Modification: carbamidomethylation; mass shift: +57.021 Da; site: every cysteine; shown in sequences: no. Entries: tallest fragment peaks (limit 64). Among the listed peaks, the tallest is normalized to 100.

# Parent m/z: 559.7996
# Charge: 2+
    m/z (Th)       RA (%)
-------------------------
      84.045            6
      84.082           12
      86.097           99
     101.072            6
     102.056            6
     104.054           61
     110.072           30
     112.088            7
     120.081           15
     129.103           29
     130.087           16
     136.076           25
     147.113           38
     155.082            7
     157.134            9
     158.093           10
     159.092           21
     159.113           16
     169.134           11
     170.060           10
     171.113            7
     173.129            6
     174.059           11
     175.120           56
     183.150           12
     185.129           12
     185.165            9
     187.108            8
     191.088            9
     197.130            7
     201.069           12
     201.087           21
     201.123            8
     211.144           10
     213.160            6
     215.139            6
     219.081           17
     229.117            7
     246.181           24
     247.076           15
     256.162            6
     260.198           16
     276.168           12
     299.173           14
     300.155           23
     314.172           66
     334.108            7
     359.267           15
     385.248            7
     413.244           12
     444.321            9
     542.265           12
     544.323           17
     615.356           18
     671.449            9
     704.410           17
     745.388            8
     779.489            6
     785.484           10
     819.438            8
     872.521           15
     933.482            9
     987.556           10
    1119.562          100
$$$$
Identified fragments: immonium K-17 at 84.082; immonium L/I at 86.097; immonium M at 104.054; y1-18 at 129.103; y1-17 at 130.087; y1 at 147.113; a2 at 219.081; b2 at 247.076; y2 at 260.198; internal-INA at 299.173; b3 at 334.108; y4 at 444.321; y6 at 671.449; y7 at 785.484; y8 at 872.521; y9 at 987.556
Leading candidate: MDSNINALIK
How sure: high, 99%
Modified residues: none; Backbone bonds with an ion: 7 of 9; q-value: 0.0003; Protein: Putative restriction endonuclease domain-containing protein (SRIMR7_20280, A0ABY3Z4K4); Taxon: Streptomyces rimosus; Order not fixed by the main ion series: I5-N6, A7-L8

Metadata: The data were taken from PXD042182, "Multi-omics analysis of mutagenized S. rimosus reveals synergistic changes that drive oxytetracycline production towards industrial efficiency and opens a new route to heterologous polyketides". The sample material stems from Streptomyces rimosus subsp. rimosus. Recorded for this sample: material: cells. Digest: trypsin. Mass spectrometer used: Q Exactive HF. Peaks come from MaxQuant's processed lists, in which most multiply charged fragments are given as 1+.